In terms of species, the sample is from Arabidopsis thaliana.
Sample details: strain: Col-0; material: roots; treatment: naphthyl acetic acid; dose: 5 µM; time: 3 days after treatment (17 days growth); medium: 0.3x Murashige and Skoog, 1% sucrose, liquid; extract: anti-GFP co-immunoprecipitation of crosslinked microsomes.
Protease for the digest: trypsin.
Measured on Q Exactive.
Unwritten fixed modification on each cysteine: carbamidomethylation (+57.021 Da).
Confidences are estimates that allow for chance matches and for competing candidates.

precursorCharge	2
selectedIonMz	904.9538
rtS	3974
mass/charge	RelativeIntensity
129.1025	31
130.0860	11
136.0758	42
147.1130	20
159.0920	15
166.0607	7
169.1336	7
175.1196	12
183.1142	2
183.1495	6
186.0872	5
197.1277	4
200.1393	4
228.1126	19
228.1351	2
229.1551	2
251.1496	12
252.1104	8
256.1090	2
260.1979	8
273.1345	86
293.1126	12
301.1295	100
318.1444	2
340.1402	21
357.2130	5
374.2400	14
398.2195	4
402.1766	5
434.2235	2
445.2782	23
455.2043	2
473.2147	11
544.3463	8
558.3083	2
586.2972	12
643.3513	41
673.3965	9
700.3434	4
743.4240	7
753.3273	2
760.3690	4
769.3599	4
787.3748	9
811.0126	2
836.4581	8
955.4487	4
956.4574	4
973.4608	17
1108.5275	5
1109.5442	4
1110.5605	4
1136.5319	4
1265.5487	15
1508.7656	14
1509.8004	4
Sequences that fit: {"HYTALNSWYEVANLK": "firm, 99%"}
Formula: C84H121N21O24
Precursor mass error: +2.1 ppm
Matched intensity: 75%
Backbone bonds with an ion: 13 of 14
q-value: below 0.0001
Observed mass: 1807.893 Da
Assigned peaks: y1-18 at 129.1025 | y1-17 at 130.0860 | immonium Y at 136.0758 | y1 at 147.1130 | immonium W at 159.0920 | internal AN at 186.0872 | internal LN-28 at 200.1393 | internal LN at 228.1351 | y2 at 260.1979 | a2 at 273.1345 | internal YE at 293.1126 | b2 at 301.1295 | y3-17 at 357.2130 | y3 at 374.2400 | b3 at 402.1766 | y4 at 445.2782 | b4-18 at 455.2043 | b4 at 473.2147 | y5 at 544.3463 | a5 at 558.3083 | b5 at 586.2972 | y6 at 673.3965 | b6 at 700.3434 | b7-18 at 769.3599 | b7 at 787.3748 | y7 at 836.4581 | b8-18 at 955.4487 | b8-18 M+1 at 956.4574 | b8 at 973.4608 | a9 at 1108.5275 | b9 at 1136.5319 | b10 at 1265.5487 | y13 at 1508.7656